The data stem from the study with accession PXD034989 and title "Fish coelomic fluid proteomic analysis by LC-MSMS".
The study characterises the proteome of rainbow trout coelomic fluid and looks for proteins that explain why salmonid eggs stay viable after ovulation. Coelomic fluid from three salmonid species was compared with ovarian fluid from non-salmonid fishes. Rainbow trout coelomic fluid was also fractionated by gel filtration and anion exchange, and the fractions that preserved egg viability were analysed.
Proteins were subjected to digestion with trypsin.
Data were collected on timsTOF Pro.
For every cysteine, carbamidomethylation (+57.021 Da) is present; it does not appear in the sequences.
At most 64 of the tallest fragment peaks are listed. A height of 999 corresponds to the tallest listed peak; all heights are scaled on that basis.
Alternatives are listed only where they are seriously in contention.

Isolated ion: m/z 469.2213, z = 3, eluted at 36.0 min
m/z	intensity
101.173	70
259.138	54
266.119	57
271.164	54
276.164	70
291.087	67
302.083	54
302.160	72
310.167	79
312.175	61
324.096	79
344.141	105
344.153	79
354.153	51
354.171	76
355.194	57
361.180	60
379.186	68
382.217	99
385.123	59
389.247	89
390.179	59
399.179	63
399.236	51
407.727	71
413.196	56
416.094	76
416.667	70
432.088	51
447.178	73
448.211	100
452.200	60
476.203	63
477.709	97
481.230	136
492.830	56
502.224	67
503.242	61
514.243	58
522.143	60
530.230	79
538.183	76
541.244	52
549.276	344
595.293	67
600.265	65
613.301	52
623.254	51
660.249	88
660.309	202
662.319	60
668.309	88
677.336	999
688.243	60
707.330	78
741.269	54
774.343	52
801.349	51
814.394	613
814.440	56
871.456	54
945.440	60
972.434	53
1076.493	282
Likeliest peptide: TDIDFHQCITR
Reliability: very high, 99%
Modifications: only the fixed ones | Elemental formula: C59H92N18O20S | Intensity explained: 48% | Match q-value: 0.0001 | Source protein: Complement component C7 (c7b, A0A6P6M1N7) | Location: 317-327 | Residues whose order the peaks leave open: T1-D2, T10-R11
Assigned peaks: 259.138 -> y2-NH3; 276.164 -> y2; 344.141 -> internal DID; 389.247 -> y3; 399.179 -> y6-NH3++; 481.230 -> y7++; 530.230 -> y8-NH3++; 549.276 -> y4; 595.293 -> y9++; 660.309 -> y5-NH3; 677.336 -> y5; 814.394 -> y6; 1076.493 -> y8